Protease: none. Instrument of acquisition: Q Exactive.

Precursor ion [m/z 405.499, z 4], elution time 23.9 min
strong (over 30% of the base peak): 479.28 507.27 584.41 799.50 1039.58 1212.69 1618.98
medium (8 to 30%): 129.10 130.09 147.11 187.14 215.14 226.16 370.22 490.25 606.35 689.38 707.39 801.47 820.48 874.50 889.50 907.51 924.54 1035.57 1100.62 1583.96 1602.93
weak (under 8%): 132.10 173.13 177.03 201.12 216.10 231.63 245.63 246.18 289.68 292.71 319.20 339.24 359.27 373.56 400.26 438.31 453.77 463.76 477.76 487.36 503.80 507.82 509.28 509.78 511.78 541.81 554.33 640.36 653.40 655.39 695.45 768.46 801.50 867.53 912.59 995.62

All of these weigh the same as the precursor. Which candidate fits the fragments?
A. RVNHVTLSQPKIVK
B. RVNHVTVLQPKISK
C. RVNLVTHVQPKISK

A, i.e. RVNHVTLSQPKIVK. In terms of matched b and y ions, the counts are 16 for A, 6 for B and 5 for C.

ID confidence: secure
Ions assigned: 129.10 y1-H2O; 130.09 y1-NH3; 147.11 y1; 173.13 internal-VT-CO; 187.14 internal-TL-CO; 201.12 internal-VT; 215.14 internal-TL; 216.10 internal-SQ; 226.16 internal-PK; 245.63 b4-NH3^2; 246.18 y2; 292.71 y5^2; 339.24 internal-PKI; 359.27 y3; 370.22 b3; 400.26 y7^2; 438.31 internal-PKIV; 479.28 a4; 487.36 y4; 490.25 b4-NH3; 507.27 b4; 509.28 b9-H2O^2; 509.78 b9-NH3^2; 584.41 y5; 606.35 b5; 689.38 b6-H2O; 695.45 y6-NH3; 707.39 b6; 799.50 y7; 820.48 b7; 889.50 b8-H2O; 907.51 b8; 912.59 y8; 995.62 y9-H2O; 1035.57 b9; 1618.98 parent